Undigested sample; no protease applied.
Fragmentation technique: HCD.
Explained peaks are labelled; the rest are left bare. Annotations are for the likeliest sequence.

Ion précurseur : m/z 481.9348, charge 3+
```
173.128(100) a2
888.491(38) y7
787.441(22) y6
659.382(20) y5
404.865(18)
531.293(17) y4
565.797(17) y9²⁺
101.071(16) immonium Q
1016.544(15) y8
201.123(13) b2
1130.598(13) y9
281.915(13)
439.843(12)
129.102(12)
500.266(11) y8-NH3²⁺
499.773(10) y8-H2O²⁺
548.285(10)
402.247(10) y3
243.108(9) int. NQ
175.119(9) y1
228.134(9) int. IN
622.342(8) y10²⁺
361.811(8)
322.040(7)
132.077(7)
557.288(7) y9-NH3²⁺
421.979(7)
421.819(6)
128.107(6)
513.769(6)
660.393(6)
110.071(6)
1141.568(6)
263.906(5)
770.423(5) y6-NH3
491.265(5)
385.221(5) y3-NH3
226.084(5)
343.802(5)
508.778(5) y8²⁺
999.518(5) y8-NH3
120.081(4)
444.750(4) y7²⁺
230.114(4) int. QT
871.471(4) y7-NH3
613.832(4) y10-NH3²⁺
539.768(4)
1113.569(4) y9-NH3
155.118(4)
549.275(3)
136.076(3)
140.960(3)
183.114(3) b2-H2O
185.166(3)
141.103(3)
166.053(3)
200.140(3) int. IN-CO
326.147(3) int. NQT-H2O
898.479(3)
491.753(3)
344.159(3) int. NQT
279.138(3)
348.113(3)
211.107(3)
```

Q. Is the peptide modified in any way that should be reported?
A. No reportable modification.

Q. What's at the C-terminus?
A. That is arginine (R).

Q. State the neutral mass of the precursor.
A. The expression (m/z − 1.00728) × 3 evaluates to 1442.783 Da.

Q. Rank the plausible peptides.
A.
1. TVINQTQKENLR, 99%

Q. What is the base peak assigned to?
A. You are looking at a2 at m/z 173.128, which corresponds to the first 2 residues (TV), charge 1+, minus CO.

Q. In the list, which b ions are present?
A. b2.

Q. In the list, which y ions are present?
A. y1, y3, y4, y5, y6, y7, y8, y9 and y10.

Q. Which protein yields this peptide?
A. Large ribosomal subunit protein uL29 (RPL35, P42766), residues 59 to 70.